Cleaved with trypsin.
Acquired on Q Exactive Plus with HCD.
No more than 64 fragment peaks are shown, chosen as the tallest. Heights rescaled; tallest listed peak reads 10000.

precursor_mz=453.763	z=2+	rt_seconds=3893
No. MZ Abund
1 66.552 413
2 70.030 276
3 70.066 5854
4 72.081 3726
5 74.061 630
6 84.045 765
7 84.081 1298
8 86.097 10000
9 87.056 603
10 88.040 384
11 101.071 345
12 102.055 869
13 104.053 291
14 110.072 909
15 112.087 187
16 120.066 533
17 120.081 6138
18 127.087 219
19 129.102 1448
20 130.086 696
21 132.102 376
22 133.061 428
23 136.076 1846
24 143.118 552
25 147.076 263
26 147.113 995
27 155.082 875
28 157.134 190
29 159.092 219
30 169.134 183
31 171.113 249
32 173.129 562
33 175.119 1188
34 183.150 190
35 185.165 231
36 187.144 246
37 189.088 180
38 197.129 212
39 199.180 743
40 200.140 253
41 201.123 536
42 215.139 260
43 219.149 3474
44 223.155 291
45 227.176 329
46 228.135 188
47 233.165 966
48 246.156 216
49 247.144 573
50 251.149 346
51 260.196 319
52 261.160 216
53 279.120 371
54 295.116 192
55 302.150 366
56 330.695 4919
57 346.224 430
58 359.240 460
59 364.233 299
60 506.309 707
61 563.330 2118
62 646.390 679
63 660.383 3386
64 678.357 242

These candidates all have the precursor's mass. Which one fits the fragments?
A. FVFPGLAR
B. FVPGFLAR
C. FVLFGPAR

It is B, FVPGFLAR. b and y ions that find a matching peak: 6 for A, 8 for B and 5 for C.

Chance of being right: 99%
Peak assignments:
imm. P 70.066
imm. V 72.081
imm. L/I 86.097
imm. R-NH3 112.087
imm. F 120.081
int PG-CO 127.087
int PG 155.082
int VP-CO 169.134
y1 175.119
int VP 197.129
a2 219.149
int FL-CO 233.165
y2 246.156
b2 247.144
int FL 261.160
int PGF 302.150
y6++ 330.695
y3 359.240
y4 506.309
y5 563.330
y6 660.383